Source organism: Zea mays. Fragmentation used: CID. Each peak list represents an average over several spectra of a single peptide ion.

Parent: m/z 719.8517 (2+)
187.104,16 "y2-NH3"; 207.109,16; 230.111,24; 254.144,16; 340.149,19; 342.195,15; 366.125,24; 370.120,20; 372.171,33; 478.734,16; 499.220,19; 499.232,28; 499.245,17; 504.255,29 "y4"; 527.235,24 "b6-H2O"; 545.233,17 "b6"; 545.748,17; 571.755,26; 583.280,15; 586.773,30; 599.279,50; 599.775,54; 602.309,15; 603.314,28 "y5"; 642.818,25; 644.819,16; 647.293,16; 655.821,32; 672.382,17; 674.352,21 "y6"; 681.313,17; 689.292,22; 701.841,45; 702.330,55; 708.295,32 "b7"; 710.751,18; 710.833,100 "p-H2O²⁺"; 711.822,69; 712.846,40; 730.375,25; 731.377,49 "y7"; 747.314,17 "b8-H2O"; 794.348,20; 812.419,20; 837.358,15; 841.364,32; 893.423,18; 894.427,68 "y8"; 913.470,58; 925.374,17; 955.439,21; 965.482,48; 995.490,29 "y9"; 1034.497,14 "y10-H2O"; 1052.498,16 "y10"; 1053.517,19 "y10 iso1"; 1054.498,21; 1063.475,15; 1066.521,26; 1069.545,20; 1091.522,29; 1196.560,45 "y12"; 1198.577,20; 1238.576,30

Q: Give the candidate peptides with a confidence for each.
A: ELGSGTYGAVYHGK
Estimated probability: 99%

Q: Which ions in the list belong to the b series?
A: b6 and b7.

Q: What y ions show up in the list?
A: y4, y5, y6, y7, y8, y9, y10 and y12.

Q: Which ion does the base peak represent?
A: The peak at m/z 710.833 belongs to p-H2O²⁺, i.e. the whole peptide after loss of water.